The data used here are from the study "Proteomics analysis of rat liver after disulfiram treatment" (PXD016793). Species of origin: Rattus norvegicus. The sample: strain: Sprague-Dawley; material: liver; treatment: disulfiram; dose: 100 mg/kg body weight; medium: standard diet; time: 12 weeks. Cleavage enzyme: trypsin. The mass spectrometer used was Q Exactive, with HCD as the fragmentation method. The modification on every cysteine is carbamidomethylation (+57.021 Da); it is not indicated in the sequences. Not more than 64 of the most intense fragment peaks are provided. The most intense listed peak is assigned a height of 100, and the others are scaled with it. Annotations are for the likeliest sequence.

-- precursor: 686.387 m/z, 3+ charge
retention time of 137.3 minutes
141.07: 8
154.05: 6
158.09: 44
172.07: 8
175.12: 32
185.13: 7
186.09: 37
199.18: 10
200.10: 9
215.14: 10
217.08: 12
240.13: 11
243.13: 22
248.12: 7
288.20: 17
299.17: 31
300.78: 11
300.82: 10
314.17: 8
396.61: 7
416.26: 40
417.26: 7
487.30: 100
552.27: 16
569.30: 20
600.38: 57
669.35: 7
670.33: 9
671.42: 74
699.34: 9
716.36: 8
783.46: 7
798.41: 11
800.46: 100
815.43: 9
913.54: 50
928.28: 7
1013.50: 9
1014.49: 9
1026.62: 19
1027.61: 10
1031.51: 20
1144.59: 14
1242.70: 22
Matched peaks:
* 175.12 = y1
* 288.20 = y2
* 416.26 = y3
* 487.30 = y4
* 600.38 = y5
* 671.42 = y6
* 800.46 = y7
* 913.54 = y8
* 1026.62 = y9
* 1242.70 = y11
* 186.09 = b2
* 299.17 = b3
* 569.30 = b6
* 716.36 = b7
* 815.43 = b8
* 1031.51 = b10
* 1144.59 = b11
* 552.27 = b6-NH3
* 699.34 = b7-NH3
* 798.41 = b8-NH3
* 1013.50 = b10-H2O
* 1014.49 = b10-NH3
* 158.09 = a2
* 172.07 = int GN
* 185.13 = int AL
* 200.10 = int AQ
* 215.14 = int EL-CO
* 217.08 = int SE
* 243.13 = int EL
* 314.17 = int LEA
Best match: NALGNVFVSELLEALAQLR
Assignment confidence: 99%
Modified residues: none | Chemical formula: C92H153N25O28 | Bonds covered: 14 of 18 | Protein match: Enoyl Coenzyme A hydratase domain containing 2 (Predicted), isoform CRA_a (Echdc2, A6JYU2) | Protein positions: 58-76 | Species: Rattus norvegicus | Order not fixed by the main ion series: N1-A2, G4-V6, S9-E10